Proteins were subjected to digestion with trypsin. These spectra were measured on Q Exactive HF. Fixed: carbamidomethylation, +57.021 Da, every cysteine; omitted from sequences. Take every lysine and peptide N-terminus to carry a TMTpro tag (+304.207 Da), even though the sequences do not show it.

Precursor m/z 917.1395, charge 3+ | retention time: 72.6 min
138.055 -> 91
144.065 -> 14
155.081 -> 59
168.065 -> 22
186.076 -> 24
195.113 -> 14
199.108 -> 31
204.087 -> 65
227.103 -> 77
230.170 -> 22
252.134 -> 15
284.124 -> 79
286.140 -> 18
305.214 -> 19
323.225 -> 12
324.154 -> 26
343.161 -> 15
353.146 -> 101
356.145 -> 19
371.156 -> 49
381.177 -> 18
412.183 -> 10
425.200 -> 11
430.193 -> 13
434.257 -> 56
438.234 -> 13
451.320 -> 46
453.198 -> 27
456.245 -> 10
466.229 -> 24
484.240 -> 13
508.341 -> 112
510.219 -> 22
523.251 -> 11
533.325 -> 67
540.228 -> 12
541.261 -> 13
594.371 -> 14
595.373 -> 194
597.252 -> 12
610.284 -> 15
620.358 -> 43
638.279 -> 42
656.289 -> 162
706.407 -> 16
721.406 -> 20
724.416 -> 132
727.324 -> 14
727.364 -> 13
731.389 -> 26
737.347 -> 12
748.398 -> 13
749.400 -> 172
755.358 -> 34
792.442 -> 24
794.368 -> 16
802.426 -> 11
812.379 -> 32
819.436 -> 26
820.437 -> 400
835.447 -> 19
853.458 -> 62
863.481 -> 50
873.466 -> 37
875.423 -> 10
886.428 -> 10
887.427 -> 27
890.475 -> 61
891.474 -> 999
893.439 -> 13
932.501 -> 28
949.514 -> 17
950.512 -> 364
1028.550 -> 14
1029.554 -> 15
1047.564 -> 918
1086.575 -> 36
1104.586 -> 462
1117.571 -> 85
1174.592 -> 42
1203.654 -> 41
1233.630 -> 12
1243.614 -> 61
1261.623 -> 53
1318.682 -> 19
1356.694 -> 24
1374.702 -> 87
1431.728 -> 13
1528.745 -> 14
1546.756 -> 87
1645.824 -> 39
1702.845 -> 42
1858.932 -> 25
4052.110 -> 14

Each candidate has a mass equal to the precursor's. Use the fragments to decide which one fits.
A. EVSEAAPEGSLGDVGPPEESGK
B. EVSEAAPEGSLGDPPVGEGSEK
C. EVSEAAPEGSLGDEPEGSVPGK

Choice A (EVSEAAPEGSLGDVGPPEESGK). Matched b and y ion counts: 25 for A, 18 for B and 17 for C.

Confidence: 0.99
Fragment ions:
- y1, 451.320
- y2, 508.341
- y3, 595.373
- y4, 724.416
- y5, 853.458
- y6, 950.512
- y7, 1047.564
- y8, 1104.586
- y9, 1203.654
- y10, 1318.682
- y16, 1858.932
- b1, 434.257
- b2, 533.325
- b3, 620.358
- b4, 749.400
- b5, 820.437
- b6, 891.474
- b8, 1117.571
- b9, 1174.592
- b10, 1261.623
- b11, 1374.702
- b12, 1431.728
- b13, 1546.756
- b14, 1645.824
- b15, 1702.845
- y4-H2O, 706.407
- y5-H2O, 835.447
- y6-H2O, 932.501
- y7-H2O, 1029.554
- y8-H2O, 1086.575
- b4-H2O, 731.389
- b5-H2O, 802.426
- b6-H2O, 873.466
- b10-H2O, 1243.614
- b11-H2O, 1356.694
- b13-H2O, 1528.745
- a4, 721.406
- a5, 792.442
- a6, 863.481
- a10, 1233.630
- GP internal, 155.081
- PP internal, 195.113
- PE-CO internal, 199.108
- PE internal, 227.103
- GPP internal, 252.134
- PEG internal, 284.124
- LGD internal, 286.140
- PPE internal, 324.154
- PEE internal, 356.145
- PEGS internal, 371.156
- GPPE internal, 381.177
- PPEE internal, 453.198
- PEGSL internal, 484.240
- PPEES internal, 540.228
- PEGSLG internal, 541.261
- PPEESG internal, 597.252
- tag ion, 305.214